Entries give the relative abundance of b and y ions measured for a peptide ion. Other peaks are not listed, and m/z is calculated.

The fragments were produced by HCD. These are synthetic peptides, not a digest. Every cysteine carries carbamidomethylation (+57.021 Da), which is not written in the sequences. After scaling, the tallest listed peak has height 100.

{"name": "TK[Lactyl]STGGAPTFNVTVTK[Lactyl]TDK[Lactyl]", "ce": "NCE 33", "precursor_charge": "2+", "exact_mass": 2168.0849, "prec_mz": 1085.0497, "ions": [[1679.8486,14,"y15"],[1622.8271,13,"y14"],[1565.8058,11,"y13"],[1494.7686,100,"y12"],[1296.6682,11,"y10"],[1149.5997,39,"y9"],[1035.5569,17,"y8"],[936.4884,58,"y7"],[835.4407,16,"y6"],[736.3723,61,"y5"],[635.3246,31,"y4"],[389.2031,36,"b3"],[302.1711,61,"b2"]]}

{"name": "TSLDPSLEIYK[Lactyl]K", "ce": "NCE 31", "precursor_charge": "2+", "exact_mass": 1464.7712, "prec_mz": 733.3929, "ions": [[1364.7307,1,"y11"],[1277.6987,16,"y10"],[1164.6146,26,"y9"],[1049.5878,100,"y8"],[952.5350,19,"y7"],[865.5029,13,"y6"],[843.4094,1,"b8"],[752.4189,54,"y5"],[714.3668,1,"b7"],[623.3763,14,"y4"],[601.2828,4,"b6"],[582.8110,4,"y9++"],[525.2975,37,"y8++"],[510.2922,28,"y3"],[417.1980,36,"b4"],[347.2289,21,"y2"],[302.1711,5,"b3"],[189.0870,60,"b2"],[147.1128,27,"y1"]]}

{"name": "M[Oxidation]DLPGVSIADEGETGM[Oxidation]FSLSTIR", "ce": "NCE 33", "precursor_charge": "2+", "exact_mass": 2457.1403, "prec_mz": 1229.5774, "ions": [[1629.7424,23,"y15"],[1314.6359,23,"y12"],[1042.0043,20,"y20++"],[823.4672,24,"y7"],[676.3988,15,"y6"],[476.2827,17,"y4"],[376.1537,100,"b3"],[288.2030,19,"y2"],[263.0696,45,"b2"],[175.1190,35,"y1"]]}

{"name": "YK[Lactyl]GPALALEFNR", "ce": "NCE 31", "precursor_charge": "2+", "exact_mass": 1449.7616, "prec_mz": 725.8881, "ions": [[1287.7056,5,"y11"],[1162.6143,1,"b10"],[1087.5895,100,"y10"],[1030.5680,24,"y9"],[1015.5459,2,"b9"],[933.5153,19,"y8"],[862.4781,15,"y7"],[773.4192,15,"b7"],[749.3940,56,"y6"],[702.3821,8,"b6"],[678.3569,20,"y5"],[644.3564,4,"y11++"],[589.2980,2,"b5"],[581.8108,3,"b10++"],[565.2729,25,"y4"],[544.2984,7,"y10++"],[515.7877,1,"y9++"],[508.2766,7,"b9++"],[436.2303,9,"y3"],[431.7427,2,"y7++"],[421.2082,18,"b3"],[375.2007,8,"y6++"],[364.1867,44,"b2"],[289.1619,1,"y2"],[175.1190,28,"y1"]]}

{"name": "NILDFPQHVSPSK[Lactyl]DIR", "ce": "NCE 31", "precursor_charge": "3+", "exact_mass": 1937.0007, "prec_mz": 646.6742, "ions": [[1335.7015,14,"y11"],[1238.6488,7,"y10"],[1110.5902,24,"y9"],[1064.5524,2,"b9"],[973.5313,45,"y8"],[965.4839,9,"b8"],[874.4629,100,"y7"],[855.9441,88,"y14++"],[828.4250,1,"b7"],[799.4021,22,"y13++"],[787.4308,33,"y6"],[768.3963,1,"b13++"],[741.8886,68,"y12++"],[690.3781,5,"y5"],[668.3544,70,"y11++"],[624.8222,5,"b11++"],[619.8280,2,"y10++"],[603.3461,3,"y4"],[576.2958,5,"b10++"],[555.7988,24,"y9++"],[532.7798,6,"b9++"],[487.2693,1,"y8++"],[483.2456,13,"b8++"],[403.2299,9,"y3"],[394.2191,8,"y6++"],[341.2183,11,"b3"],[302.1767,2,"y4++"],[288.2030,100,"y2"],[228.1343,84,"b2"],[175.1190,29,"y1"]]}

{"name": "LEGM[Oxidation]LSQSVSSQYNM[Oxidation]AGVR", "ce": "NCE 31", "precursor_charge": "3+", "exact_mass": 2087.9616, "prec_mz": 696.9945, "ions": [[1314.6107,1,"y12"],[1263.5885,1,"b12"],[1227.5786,3,"y11"],[1128.5103,26,"y10"],[1048.4979,6,"b10"],[1041.4781,18,"y9"],[961.4659,3,"b9"],[954.4462,13,"y8"],[862.3975,17,"b8"],[826.3876,60,"y7"],[821.8963,13,"y15++"],[775.3655,14,"b7"],[765.3543,3,"y14++"],[663.3243,55,"y6"],[647.3069,13,"b6"],[560.2748,31,"b5"],[549.2814,14,"y5"],[521.2427,11,"y9++"],[447.1908,17,"b4"],[413.6974,10,"y7++"],[402.2459,32,"y4"],[332.1658,10,"y6++"],[331.2088,23,"y3"],[300.1554,13,"b3"],[274.1874,8,"y2"],[243.1339,44,"b2"],[175.1190,100,"y1"]]}